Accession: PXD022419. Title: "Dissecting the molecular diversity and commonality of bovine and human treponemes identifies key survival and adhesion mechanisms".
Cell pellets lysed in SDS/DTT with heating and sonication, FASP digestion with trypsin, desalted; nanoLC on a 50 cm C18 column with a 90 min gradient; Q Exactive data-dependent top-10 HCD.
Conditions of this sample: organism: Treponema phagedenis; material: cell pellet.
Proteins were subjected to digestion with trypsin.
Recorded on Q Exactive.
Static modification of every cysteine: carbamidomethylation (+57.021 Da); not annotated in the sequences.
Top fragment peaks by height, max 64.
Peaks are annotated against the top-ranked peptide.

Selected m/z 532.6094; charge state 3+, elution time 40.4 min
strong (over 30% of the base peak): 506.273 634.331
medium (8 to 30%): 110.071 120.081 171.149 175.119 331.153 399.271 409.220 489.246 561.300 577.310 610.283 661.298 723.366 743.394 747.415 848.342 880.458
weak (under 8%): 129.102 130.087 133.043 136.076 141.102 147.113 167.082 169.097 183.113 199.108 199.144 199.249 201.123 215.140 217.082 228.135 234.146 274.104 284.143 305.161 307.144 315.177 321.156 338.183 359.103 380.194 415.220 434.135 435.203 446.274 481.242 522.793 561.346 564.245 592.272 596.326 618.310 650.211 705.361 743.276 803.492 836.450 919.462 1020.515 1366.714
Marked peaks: 147.113 y1 | 307.144 y2 | 435.203 y4 | 564.245 y5 | 661.298 y6 | 331.153 y6++ | 380.194 b3 | 481.242 b4 | 610.283 b5 | 723.366 b6 | 836.450 b7 | 129.102 y1-H2O | 130.087 y1-NH3 | 592.272 b5-H2O | 705.361 b6-H2O | 215.140 a2 | 110.071 Imm-H | 133.043 Imm-C(cam)
Peptide call: ELHTEIIVPEGACK (99%)
Formula: C69H114N18O23S
Theoretical neutral mass: 1594.8025 Da
Share of listed intensity explained: 23%
Bonds covered: 10 of 13
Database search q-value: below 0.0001
Order not shown by the fragments: E1-H3, G11-A12
Probably mixed in: VVDTCTGDLGAPAYR/3 at m/z 532.26, with 175.119 y1 | 199.144 b2 | 338.183 y2 | 409.220 y3 | 415.220 b4 | 506.273 y4 | 577.310 y5 | 634.331 y6 | 747.415 y7 | 848.342 b8 | 919.462 y9 | 1020.515 y10